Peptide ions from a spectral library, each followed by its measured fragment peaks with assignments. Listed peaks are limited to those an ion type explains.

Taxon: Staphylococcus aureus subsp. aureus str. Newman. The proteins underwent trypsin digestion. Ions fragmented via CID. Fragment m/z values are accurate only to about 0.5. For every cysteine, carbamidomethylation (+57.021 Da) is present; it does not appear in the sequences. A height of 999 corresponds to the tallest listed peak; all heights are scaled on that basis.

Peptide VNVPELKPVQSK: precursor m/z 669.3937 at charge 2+
<pre>
197.15 <23> [b2-NH3]
214.08 <125> [b2]
313.24 <76> [b3]
513.40 <999> [y9++]
539.38 <27> [b5]
540.36 <32> [y5-H2O]
558.32 <246> [y5]
559.41 <42> [y5 isotope]
562.96 <373> [y10++]
619.82 <63> [y11++]
634.44 <32> [b6-H2O]
660.21 <333> [parent-H2O++]
686.43 <63> [y6]
799.50 <99> [y7]
800.58 <35> [y7 isotope]
1025.64 <852> [y9]
1026.67 <293> [y9 isotope]
1104.66 <40> [b10]
</pre>
Posterior probability: 0.99

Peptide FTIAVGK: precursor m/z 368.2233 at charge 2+
<pre>
204.14 <55> [y2]
221.06 <293> [a2]
231.13 <20> [b2-H2O]
244.22 <20> [y5++]
249.08 <457> [b2]
286.15 <36> [y3-NH3]
303.13 <57> [y3]
344.13 <103> [b3-H2O]
359.21 <776> [parent-H2O++]
374.25 <125> [y4]
433.22 <28> [b4]
487.29 <999> [y5]
488.37 <24> [y5 isotope]
514.29 <21> [b5-H2O]
532.30 <16> [b5]
588.36 <172> [y6]
</pre>
Posterior probability: 0.99

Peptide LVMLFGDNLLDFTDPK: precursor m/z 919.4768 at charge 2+
<pre>
344.16 <51> [b3]
359.22 <84> [y3]
429.33 <38> [a4]
457.31 <69> [b4]
460.24 <54> [y4]
576.39 <63> [a5]
604.44 <147> [b5]
607.35 <194> [y5]
608.39 <37> [y5 isotope]
691.42 <62> [y12++]
722.43 <420> [y6]
723.51 <92> [y6 isotope]
747.95 <78> [y13++]
748.57 <49> [a7]
776.53 <54> [b7]
813.60 <468> [y14++]
835.55 <278> [y7]
836.58 <79> [y7 isotope]
873.55 <50> [b8-NH3]
948.74 <107> [y8]
986.62 <95> [b9-NH3]
1003.80 <139> [b9]
1062.68 <157> [y9]
1063.74 <63> [y9 isotope]
1116.73 <162> [b10]
1117.73 <73> [b10 isotope]
1177.71 <213> [y10]
1178.68 <49> [y10 isotope]
1231.70 <146> [b11]
1232.83 <100> [b11 isotope]
1234.75 <999> [y11]
1235.76 <359> [y11 isotope]
1378.86 <82> [b12]
1379.93 <54> [b12 isotope]
1381.76 <631> [y12]
1382.80 <410> [y12 isotope]
1462.93 <59> [b13-NH3]
1479.81 <129> [b13]
1480.98 <68> [b13 isotope]
1494.82 <92> [y13]
1495.93 <102> [y13 isotope]
1577.02 <54> [b14-H2O]
1594.94 <246> [b14]
1595.99 <272> [b14 isotope]
1625.99 <58> [y14]
</pre>
Posterior probability: 0.99

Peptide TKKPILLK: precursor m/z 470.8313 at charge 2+
<pre>
147.13 <66> [y1]
212.07 <72> [b2-H2O]
230.12 <292> [b2]
242.13 <21> [y2-H2O]
260.17 <49> [y2]
340.28 <37> [b3-H2O]
358.26 <34> [b3]
373.35 <32> [y3]
420.53 <113> [y7++]
437.34 <34> [b4-H2O]
455.38 <21> [b4]
461.92 <294> [parent-H2O++]
565.46 <65> [y5-H2O]
568.43 <34> [b5]
583.40 <905> [y5]
584.40 <232> [y5 isotope]
681.55 <102> [b6]
682.46 <24> [b6 isotope]
693.59 <83> [y6-H2O]
711.52 <999> [y6]
712.62 <301> [y6 isotope]
794.54 <280> [b7]
795.57 <91> [b7 isotope]
</pre>
Posterior probability: 0.99